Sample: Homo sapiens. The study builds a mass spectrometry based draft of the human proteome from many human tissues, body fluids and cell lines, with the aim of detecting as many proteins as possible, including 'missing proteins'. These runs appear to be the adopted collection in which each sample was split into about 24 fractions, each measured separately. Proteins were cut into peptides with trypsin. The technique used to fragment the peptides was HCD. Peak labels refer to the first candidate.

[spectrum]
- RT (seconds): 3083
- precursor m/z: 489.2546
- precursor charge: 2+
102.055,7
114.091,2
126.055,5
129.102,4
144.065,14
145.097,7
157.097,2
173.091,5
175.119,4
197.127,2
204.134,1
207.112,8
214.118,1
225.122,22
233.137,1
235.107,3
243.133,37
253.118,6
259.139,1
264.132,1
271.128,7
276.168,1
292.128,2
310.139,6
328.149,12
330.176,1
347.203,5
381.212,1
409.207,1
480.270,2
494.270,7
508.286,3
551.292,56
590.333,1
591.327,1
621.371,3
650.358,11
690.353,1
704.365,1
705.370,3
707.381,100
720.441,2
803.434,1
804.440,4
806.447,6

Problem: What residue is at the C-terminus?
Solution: It is arginine (R).

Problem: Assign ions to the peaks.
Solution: 175.119 y1, 276.168 y2, 347.203 y3, 494.270 y4, 551.292 y5, 650.358 y6, 707.381 y7, 806.447 y8, 271.128 b2, 328.149 b3, 259.139 y2-NH3, 330.176 y3-NH3, 690.353 y7-NH3, 253.118 b2-H2O, 310.139 b3-H2O, 409.207 b4-H2O, 144.065 a1, 243.133 a2, 129.102 internal VG-CO, 145.097 internal AT-CO, 157.097 internal VG, 173.091 internal AT, 214.118 internal GVG, 102.055 immonium E

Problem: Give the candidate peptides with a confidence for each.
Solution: [+42.0106]-EVGVGFATR
Chance of being right: 99%